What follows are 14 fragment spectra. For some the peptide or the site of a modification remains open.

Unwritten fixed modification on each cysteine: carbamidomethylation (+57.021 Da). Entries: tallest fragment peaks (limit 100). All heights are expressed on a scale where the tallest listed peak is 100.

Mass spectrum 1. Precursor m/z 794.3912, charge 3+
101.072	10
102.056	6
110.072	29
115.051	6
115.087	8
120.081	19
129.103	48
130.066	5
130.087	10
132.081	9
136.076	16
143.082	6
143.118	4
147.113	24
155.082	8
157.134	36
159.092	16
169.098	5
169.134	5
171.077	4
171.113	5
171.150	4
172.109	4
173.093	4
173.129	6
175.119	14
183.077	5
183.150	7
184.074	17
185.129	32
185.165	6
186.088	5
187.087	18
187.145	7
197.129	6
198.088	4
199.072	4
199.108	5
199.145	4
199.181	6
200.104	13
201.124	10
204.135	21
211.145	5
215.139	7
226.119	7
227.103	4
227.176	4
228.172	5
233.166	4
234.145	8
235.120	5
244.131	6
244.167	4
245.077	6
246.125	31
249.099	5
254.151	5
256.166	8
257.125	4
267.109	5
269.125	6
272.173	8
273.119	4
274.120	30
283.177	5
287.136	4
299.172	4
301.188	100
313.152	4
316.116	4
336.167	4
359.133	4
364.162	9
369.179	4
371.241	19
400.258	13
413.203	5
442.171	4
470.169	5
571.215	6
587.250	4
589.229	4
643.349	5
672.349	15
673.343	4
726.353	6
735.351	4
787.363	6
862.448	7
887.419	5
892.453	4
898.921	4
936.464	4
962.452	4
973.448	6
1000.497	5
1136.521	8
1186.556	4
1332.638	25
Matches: {"ALAQSITPEHPVYWDWDVPR isolated at M+1": "moderate", "ALAQ[Deamidated]SITPEHPVYWDWDVPR": "very weak"}
Ions assigned (top candidate):
y1	175.119
y2	272.173
y3	371.241
y5	672.349
y6	787.363
y7	973.448
y8	1136.521
y10	1332.638
y11++	735.351
y14++	898.921
b2	185.129
b3	256.166
y4-NH3++	235.120
y11-H2O++	726.353
a2	157.134
a3	228.172
internal AQS-H2O	269.125
internal AQS	287.136
internal PEH	364.162
imm. Q	101.072
imm. E	102.056
imm. H	110.072
imm. Y	136.076
imm. W	159.092

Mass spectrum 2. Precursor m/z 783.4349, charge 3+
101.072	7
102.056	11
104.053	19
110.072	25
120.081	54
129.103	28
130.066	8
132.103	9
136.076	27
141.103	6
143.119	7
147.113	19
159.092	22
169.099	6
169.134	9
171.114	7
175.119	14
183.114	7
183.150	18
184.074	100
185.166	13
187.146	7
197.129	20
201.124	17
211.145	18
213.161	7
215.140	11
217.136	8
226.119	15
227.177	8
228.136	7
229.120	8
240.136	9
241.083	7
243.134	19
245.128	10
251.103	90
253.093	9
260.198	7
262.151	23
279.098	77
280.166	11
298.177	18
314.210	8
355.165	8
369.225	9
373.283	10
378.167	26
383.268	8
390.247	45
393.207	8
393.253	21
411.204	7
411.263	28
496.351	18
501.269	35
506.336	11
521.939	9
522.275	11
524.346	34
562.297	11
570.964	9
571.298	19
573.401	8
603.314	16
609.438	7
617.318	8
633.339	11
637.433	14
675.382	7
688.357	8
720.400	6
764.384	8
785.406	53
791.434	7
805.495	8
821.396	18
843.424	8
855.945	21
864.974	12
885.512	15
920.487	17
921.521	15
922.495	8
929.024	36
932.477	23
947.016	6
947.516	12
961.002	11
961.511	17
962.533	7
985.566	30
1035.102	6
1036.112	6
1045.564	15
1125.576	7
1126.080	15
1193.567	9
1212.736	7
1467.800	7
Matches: {"DYVLSCGALRPLLTLLGDSRK isolated at M+1": "very strong"}
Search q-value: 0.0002
Ions assigned:
y1	147.113
y3	390.247
y5	562.297
y6	675.382
y11	1212.736
y15++	805.495
y16++	885.512
y17++	929.024
y18++	985.566
y19++	1035.102
b2	279.098
b3	378.167
y1-H2O	129.103
a2	251.103
imm. Y	136.076

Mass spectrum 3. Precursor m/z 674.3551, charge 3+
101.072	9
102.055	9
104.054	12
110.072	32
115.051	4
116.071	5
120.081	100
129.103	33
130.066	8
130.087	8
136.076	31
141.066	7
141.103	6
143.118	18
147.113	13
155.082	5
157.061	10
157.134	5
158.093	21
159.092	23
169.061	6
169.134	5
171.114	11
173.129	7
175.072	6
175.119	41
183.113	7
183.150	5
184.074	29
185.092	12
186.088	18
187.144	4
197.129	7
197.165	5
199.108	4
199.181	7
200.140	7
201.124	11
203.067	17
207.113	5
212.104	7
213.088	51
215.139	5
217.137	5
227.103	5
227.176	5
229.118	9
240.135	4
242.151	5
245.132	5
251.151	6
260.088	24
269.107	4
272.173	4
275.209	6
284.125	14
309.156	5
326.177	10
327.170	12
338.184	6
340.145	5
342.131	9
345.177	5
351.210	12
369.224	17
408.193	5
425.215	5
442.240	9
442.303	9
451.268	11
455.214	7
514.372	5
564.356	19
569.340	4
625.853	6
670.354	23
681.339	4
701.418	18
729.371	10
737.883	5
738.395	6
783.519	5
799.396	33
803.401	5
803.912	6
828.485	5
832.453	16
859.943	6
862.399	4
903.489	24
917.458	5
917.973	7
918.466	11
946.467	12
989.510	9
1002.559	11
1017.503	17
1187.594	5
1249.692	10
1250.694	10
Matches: {"GRLDLDEFAVAMHLIYR isolated at M+2": "very strong"}
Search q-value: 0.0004
Ions assigned:
y1	175.119
y2	338.184
y3	451.268
y4	564.356
y5	701.418
y5++	351.210
y6	832.453
y7	903.489
y8	1002.559
b4	442.240
b6	670.354
b7	799.396
b8	946.467
b9	1017.503
y1-NH3	158.093
b4-NH3	425.215
b6-NH3++	327.170
a8	918.466
a9	989.510
internal AV-CO	143.118
internal AV	171.114
internal LI-CO	199.181
internal LD-CO	201.124
internal LI	227.176
internal LD	229.118
internal AVA	242.151
internal HL	251.151
internal MH	269.107
internal AMH	340.145
imm. E	102.055
imm. M	104.054
imm. H	110.072
imm. F	120.081
imm. Y	136.076

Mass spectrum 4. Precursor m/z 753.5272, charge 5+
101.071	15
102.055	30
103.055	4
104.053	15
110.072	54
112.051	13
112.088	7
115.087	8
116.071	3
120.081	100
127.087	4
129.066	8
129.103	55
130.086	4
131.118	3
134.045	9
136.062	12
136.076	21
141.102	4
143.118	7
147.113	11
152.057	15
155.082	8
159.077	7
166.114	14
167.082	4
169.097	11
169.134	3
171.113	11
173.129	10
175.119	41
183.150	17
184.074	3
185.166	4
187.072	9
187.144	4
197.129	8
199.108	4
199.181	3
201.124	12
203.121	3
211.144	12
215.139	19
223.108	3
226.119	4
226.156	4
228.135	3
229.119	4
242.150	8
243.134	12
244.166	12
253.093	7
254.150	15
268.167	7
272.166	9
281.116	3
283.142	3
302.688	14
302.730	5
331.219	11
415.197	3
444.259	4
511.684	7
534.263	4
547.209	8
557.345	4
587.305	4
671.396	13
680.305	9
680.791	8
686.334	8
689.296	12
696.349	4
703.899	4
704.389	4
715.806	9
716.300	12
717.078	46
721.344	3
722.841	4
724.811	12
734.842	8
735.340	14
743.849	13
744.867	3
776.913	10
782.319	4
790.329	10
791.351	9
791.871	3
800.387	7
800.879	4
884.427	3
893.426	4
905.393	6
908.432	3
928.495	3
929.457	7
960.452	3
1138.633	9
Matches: {"ELLHDEQEMHDAMVEAGEIDS[Phospho]EEEREALDRR isolated at M+2": "strong"}
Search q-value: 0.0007
Ions assigned:
y1	175.119
y2	331.219
y2++	166.114
y9++	587.305
b2	243.134
b11++	689.296
b12++	724.811
b13++	790.329
y11-H3PO4++	686.334
y12-H3PO4++	743.849
y13-H3PO4++	800.387
y14-NH3++	905.393
y15-H3PO4++	893.426
b12-H2O++	715.806
b12-NH3++	716.300
a1	102.055
a2	215.139
internal EER	415.197
imm. Q	101.071
imm. M	104.053
imm. H	110.072
imm. R-NH3	112.088

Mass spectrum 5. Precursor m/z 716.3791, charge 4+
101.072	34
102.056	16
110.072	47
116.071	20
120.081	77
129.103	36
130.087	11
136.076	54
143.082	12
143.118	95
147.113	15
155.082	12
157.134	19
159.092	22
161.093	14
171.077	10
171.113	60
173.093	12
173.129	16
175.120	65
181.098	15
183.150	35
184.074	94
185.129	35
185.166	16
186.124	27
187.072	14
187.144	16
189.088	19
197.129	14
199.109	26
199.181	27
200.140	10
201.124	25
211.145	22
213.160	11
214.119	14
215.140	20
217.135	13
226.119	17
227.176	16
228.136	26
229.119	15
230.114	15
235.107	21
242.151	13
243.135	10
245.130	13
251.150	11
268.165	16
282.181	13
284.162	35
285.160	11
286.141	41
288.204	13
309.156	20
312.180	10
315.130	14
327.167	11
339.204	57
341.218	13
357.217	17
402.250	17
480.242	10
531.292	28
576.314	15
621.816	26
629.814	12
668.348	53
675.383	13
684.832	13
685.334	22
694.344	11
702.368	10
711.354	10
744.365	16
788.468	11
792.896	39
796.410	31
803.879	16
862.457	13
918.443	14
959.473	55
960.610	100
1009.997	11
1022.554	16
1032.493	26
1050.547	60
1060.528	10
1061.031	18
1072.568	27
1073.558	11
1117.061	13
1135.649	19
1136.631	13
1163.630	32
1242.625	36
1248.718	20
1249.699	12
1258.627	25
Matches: {"GLDFPDIHLVIQ[Deamidated]VGIPLNSEQYVHR isolated at M+2": "weak", "GLDFPDIHLVIQVGIPLNSEQYVHR isolated at M+3": "weak"}
Ions assigned (top candidate):
y1	175.120
y2	312.180
y5	702.368
y7	918.443
y8	1032.493
y10	1242.625
y10++	621.816
b2	171.113
b3	286.141
y5-NH3	685.334
a2	143.118
internal GIP	268.165
internal PDIHL	576.314
internal PDIHLV	675.383
imm. Q	101.072
imm. E	102.056
imm. H	110.072
imm. F	120.081
imm. Y	136.076

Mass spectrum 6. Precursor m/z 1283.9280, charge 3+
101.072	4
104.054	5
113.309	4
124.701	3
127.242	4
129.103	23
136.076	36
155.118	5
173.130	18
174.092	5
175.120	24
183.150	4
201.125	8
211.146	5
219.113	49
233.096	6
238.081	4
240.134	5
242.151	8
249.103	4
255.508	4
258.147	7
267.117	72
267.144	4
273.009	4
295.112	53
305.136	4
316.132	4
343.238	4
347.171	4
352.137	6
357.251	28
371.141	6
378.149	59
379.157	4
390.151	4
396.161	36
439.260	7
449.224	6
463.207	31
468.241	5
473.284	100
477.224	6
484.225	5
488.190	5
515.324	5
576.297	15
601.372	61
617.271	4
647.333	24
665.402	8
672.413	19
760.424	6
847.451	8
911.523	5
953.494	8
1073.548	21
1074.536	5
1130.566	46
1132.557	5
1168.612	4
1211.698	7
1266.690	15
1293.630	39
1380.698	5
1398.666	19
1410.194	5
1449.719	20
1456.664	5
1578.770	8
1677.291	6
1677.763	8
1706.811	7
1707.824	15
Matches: {"YMTVGTCAQQMLEIEEEKQEGVYGPESLAIGCAR isolated at M+2": "strong"}
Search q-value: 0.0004
Ions assigned:
y1	175.120
y4	463.207
y5	576.297
y6	647.333
y7	760.424
y8	847.451
y10	1073.548
y11	1130.566
y12	1293.630
y14	1449.719
y15	1578.770
y16	1706.811
y30++	1677.291
b2	295.112
b3	396.161
y25-NH3++	1410.194
b3-H2O	378.149
b4-H2O	477.224
a2	267.117
internal TV-CO	173.130
internal TV	201.125
internal MT	233.096
internal EK-H2O	240.134
internal AIG	242.151
internal EK	258.147
imm. Q	101.072
imm. M	104.054
imm. Y	136.076
y16 isotope	1707.824

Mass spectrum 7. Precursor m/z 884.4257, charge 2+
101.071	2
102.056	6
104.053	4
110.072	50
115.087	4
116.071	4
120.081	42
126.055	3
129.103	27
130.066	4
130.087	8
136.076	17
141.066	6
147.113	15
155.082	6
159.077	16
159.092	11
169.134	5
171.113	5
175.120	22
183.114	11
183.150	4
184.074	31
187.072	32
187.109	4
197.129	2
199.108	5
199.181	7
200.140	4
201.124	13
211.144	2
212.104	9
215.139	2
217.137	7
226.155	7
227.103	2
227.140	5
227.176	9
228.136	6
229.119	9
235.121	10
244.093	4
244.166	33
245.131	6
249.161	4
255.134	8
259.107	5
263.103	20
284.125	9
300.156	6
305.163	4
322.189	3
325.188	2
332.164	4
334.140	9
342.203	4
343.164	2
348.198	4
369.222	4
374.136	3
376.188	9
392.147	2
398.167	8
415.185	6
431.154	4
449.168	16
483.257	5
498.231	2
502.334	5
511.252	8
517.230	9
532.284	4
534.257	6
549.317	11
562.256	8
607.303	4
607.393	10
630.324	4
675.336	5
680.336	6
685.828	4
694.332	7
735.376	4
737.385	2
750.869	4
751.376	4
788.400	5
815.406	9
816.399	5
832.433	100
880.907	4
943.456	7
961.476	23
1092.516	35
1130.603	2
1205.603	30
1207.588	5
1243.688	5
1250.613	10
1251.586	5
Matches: {"GEFDILMEPGENIFR isolated at M+1": "very strong"}
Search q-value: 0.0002
Ions assigned:
y1	175.120
y2	322.189
y4	549.317
y6	735.376
y7	832.433
y8	961.476
y9	1092.516
y10	1205.603
b2	187.072
b3	334.140
b4	449.168
b5	562.256
b6	675.336
y2-NH3	305.163
y4-NH3	532.284
y7-NH3	815.406
b4-H2O	431.154
a2	159.077
a5	534.257
internal EPG	284.125
internal DIL	342.203
internal EFD-H2O	374.136
internal FDI	376.188
internal EFD	392.147
internal PGEN	398.167
internal PGENI	511.252
imm. E	102.056
imm. M	104.053
imm. F	120.081

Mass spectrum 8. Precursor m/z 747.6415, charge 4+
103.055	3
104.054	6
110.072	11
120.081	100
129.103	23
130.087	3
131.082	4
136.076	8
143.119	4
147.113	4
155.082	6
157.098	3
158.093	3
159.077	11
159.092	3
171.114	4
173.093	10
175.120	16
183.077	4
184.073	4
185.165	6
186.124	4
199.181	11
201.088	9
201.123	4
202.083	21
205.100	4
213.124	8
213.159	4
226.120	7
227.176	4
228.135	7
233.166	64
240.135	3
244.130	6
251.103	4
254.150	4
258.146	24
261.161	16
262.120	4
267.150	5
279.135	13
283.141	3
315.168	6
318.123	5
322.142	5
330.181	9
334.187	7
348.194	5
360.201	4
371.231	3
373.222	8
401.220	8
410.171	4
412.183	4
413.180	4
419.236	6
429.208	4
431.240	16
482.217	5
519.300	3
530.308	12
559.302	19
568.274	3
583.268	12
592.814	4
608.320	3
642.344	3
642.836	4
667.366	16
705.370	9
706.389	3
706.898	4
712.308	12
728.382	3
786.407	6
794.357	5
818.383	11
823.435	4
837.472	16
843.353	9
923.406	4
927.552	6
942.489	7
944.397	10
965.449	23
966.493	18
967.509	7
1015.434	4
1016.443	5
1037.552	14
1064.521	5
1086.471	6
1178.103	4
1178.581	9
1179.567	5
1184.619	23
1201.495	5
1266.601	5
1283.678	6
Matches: {"FISAVLGDN[Deamidated]GKGSNVDKVFAEGLHVAGQR isolated at M+1": "moderate", "FISAVLGDNGKGSNVDKVFAEGLHVAGQR isolated at M+2": "very weak"}
Ions assigned (top candidate):
y1	175.120
y3	360.201
y4	431.240
y5	530.308
y6	667.366
y6++	334.187
y8	837.472
y10	1037.552
y11	1184.619
y11++	592.814
y12	1283.678
y12++	642.344
y13++	706.389
y18++	942.489
y23++	1178.581
b2	261.161
b3	348.194
b4	419.236
y1-NH3	158.093
b3-H2O	330.181
b4-H2O	401.220
a2	233.166
internal SA-CO	131.082
internal AV-CO	143.119
internal SA	159.077
internal AV	171.114
internal AE-CO	173.093
internal AE-H2O	183.077
internal SN-H2O	184.073
internal VL-CO	185.165
internal GK	186.124
internal AE	201.088
internal IS	201.123
internal SN	202.083
internal VL	213.159
internal VAG	228.135
internal SAV-H2O	240.135
internal DK	244.130
internal SAV	258.146
internal ISAV	371.231
imm. H	110.072
imm. F	120.081

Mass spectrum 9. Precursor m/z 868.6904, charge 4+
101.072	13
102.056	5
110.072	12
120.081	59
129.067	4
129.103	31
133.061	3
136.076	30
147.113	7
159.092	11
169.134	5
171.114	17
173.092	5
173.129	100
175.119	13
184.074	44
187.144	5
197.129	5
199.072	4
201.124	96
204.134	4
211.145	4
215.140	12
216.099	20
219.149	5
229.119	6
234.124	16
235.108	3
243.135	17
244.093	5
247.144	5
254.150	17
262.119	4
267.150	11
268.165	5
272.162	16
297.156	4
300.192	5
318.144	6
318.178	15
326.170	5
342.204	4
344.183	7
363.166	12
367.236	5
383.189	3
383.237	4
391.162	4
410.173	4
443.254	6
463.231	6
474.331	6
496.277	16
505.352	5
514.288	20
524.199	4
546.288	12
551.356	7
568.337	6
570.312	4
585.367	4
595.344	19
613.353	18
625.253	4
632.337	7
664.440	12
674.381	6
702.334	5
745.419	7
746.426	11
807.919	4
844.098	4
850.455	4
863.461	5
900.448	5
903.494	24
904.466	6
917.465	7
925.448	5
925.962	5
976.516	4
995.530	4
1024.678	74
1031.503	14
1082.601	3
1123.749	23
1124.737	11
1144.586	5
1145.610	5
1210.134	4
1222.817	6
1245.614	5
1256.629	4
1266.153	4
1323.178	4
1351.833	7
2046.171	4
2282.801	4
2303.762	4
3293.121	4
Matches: {"SLVTNFFDQAEETFVKIEEVLNNEKLDNGK isolated at M+1": "moderate", "SLVTN[Deamidated]FFDQAEETFVKIEEVLNNEKLDNGK": "very weak"}
Ions assigned (top candidate):
y1	147.113
y2	204.134
y3	318.178
y5	546.288
y6	674.381
y8	917.465
y9	1031.503
y10	1144.586
y14++	807.919
y21++	1210.134
b2	201.124
b3	300.192
y1-H2O	129.103
y8-NH3	900.448
y15-NH3++	863.461
a2	173.129
internal EVL	342.204
internal TNF	363.166
internal FDQ	391.162
internal FFD	410.173
imm. Q	101.072
imm. E	102.056
imm. F	120.081

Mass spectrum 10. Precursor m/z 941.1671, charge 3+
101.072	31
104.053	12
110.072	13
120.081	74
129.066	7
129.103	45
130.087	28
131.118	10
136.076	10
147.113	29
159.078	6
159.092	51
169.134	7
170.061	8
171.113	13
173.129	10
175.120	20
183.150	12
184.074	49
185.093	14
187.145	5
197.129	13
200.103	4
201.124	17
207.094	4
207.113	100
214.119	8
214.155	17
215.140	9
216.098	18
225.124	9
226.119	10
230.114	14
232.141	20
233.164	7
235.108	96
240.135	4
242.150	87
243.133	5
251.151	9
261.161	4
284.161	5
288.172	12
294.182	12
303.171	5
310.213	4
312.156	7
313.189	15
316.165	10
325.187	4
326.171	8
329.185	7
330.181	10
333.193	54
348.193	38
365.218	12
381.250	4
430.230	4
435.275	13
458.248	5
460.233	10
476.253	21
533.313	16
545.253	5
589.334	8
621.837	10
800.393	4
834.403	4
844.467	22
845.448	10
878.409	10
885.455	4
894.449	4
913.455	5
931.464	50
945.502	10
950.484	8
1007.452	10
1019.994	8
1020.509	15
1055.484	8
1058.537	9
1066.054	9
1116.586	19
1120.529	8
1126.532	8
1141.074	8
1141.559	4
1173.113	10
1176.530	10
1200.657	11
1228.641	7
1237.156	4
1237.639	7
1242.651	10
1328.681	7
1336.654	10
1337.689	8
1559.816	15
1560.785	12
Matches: {"SFIQITSQLDKPFDRVPESVSIWK isolated at M+1": "very strong"}
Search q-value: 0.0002
Ions assigned:
y1	147.113
y2	333.193
y4	533.313
y8	945.502
y10	1200.657
y13	1559.816
y14++	844.467
y18++	1066.054
y19++	1116.586
y20++	1173.113
y21++	1237.156
b2	235.108
b3	348.193
b4	476.253
b5	589.334
b23++	1337.689
y1-H2O	129.103
y1-NH3	130.087
y2-NH3	316.165
y21-NH3++	1228.641
b3-H2O	330.181
b4-H2O	458.248
b23-H2O++	1328.681
a2	207.113
internal VP-CO	169.134
internal SI-CO	173.129
internal IT-CO	187.145
internal VP	197.129
internal SI	201.124
internal IQ-CO	214.155
internal IT	215.140
internal SQ	216.098
internal FI-CO	233.164
internal IQ	242.150
internal FI	261.161
internal VPE	326.171
internal QITS	430.230
imm. Q	101.072
imm. F	120.081
imm. W	159.092

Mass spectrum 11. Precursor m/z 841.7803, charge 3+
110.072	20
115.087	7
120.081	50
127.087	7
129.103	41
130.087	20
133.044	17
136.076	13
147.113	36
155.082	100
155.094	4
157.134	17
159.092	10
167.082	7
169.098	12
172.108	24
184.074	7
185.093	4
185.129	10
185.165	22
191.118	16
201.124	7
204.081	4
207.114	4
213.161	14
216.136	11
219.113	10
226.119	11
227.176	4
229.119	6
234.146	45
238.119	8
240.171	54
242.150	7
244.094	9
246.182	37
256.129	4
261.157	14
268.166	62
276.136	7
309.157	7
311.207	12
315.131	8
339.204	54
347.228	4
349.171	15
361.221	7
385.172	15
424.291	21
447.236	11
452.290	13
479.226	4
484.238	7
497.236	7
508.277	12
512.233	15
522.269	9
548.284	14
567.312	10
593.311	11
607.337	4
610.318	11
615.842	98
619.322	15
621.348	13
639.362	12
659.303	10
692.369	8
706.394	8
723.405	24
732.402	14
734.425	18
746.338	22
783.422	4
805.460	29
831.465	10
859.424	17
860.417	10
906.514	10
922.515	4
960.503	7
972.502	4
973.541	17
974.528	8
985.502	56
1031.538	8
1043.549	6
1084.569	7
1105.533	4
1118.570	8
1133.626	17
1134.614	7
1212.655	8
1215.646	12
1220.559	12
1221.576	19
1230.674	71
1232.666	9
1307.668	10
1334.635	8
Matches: {"FAGLIHPGIIGCAPSAEVLATWNK isolated at M+1": "very strong"}
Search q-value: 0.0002
Ions assigned:
y1	147.113
y2	261.157
y3	447.236
y4	548.284
y5	619.322
y6	732.402
y7	831.465
y8	960.503
y9	1031.538
y10	1118.570
y11	1215.646
b2	219.113
b3	276.136
b6	639.362
b9	906.514
b13	1307.668
y1-H2O	129.103
y1-NH3	130.087
b6-H2O	621.348
a2	191.118
imm. H	110.072
imm. F	120.081
imm. C(cam)	133.044
imm. W	159.092

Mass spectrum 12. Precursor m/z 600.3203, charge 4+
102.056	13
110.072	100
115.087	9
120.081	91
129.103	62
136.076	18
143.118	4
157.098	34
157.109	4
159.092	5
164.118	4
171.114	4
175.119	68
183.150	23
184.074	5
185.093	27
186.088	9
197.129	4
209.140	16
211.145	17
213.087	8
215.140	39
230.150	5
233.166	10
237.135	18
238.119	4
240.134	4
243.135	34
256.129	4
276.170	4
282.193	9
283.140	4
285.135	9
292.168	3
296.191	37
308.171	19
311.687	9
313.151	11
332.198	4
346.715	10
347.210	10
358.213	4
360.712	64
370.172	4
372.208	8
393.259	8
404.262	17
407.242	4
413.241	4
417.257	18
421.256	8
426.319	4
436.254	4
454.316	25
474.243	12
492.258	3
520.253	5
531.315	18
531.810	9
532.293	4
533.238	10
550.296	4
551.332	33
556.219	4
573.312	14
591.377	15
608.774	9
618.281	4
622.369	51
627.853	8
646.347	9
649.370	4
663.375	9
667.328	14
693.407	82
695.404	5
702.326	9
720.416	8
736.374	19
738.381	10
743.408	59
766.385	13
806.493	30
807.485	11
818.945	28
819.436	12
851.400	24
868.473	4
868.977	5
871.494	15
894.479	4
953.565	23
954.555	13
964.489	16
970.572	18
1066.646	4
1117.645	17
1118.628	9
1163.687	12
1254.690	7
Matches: {"SPANYKPSQCTPLFLAAFTKR isolated at M+1": "very strong"}
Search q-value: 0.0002
Ions assigned:
y1	175.119
y3	404.262
y4	551.332
y4++	276.170
y5	622.369
y5++	311.687
y6	693.407
y6++	347.210
y7	806.493
y8	953.565
y9	1066.646
y10	1163.687
y15++	868.977
y19+++	738.381
b2	185.093
b3	256.129
b4	370.172
b5	533.238
y1-H2O	157.109
b3-H2O	238.119
b11-H2O++	608.774
a2	157.098
internal PAN	283.140
internal PSQ	313.151
internal FLA	332.198
internal PLF	358.213
imm. F	120.081
imm. Y	136.076

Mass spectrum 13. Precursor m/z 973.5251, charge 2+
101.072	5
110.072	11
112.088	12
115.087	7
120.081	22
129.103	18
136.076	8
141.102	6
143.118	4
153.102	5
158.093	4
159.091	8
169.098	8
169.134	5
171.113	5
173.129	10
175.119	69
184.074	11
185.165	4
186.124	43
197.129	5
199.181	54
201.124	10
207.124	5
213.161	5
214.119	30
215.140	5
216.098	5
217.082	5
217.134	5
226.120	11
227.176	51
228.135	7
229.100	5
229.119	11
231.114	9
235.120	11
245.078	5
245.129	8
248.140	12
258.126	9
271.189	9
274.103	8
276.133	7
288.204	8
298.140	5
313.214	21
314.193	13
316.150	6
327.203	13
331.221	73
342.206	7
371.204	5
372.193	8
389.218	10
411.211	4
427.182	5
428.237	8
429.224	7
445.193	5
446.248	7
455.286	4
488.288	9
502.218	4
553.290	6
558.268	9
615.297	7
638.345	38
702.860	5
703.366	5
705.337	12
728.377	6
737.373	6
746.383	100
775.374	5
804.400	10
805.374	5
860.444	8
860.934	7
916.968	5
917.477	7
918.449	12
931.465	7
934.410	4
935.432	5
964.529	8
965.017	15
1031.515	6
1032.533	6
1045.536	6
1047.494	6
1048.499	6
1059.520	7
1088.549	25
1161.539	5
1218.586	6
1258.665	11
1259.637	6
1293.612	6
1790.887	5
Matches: {"LLLDSEGLGLNVFEDRR": "strong"}
Ions assigned:
y1	175.119
y2	331.221
y3	446.248
y9++	553.290
y11++	638.345
y12++	702.860
y13++	746.383
y15++	860.444
y16++	916.968
b2	227.176
b4	455.286
b7	728.377
y1-NH3	158.093
y2-NH3	314.193
y3-H2O	428.237
y3-NH3	429.224
y4-NH3	558.268
y5-NH3	705.337
y6-NH3	804.400
y7-NH3	918.449
y8-NH3	1031.515
y9-NH3	1088.549
y11-NH3	1258.665
y13-H2O++	737.373
a2	199.181
prec-NH3++	965.017
internal GL-CO	143.118
internal GL	171.113
internal NV-CO	186.124
internal LD-CO	201.124
internal NV	214.119
internal SE	217.082
internal LN	228.135
internal LD	229.119
internal ED	245.078
internal SEG	274.103
internal LDS-H2O	298.140
internal LDS	316.150
internal LNV	327.203
internal LDSE	445.193
imm. R-NH3	112.088
imm. F	120.081
y12++ isotope	703.366
y16++ isotope	917.477

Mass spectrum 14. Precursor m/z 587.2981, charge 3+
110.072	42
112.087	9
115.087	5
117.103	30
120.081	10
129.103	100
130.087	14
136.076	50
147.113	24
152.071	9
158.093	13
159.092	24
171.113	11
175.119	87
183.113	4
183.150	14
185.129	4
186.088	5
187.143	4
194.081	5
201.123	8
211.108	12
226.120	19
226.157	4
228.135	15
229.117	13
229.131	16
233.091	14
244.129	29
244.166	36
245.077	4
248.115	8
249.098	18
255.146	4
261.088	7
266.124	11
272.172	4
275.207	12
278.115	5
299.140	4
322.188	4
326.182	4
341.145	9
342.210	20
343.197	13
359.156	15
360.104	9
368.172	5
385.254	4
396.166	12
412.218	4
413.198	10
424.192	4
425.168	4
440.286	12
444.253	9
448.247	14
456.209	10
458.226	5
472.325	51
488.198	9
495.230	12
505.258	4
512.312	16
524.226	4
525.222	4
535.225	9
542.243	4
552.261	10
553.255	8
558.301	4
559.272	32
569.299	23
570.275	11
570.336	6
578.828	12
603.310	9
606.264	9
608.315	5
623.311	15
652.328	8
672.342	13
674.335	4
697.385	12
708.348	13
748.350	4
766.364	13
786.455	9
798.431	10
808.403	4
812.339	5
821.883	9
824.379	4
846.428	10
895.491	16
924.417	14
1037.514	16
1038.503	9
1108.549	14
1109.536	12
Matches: {"VQGQTHALTDSCWKK isolated at M+1": "strong"}
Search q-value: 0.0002
Ions assigned:
y1	147.113
y2	275.207
y5	708.348
y7	924.417
y8	1037.514
y9	1108.549
y10++	623.311
y13++	766.364
b2	228.135
y1-H2O	129.103
y1-NH3	130.087
y3-NH3	444.253
y4-H2O	603.310
y14-NH3++	821.883
b2-NH3	211.108
imm. H	110.072
imm. W	159.092

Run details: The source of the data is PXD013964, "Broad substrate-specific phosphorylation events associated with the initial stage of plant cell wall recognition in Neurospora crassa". The specimen is from Neurospora crassa. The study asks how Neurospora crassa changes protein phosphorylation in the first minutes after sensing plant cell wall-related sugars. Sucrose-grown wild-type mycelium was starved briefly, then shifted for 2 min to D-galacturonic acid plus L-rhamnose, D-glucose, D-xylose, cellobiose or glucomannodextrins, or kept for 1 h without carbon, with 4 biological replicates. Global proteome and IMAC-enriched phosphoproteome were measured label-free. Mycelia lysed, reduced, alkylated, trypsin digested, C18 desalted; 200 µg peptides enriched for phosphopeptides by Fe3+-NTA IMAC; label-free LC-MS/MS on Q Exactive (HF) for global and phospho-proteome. Proteins were subjected to digestion with trypsin.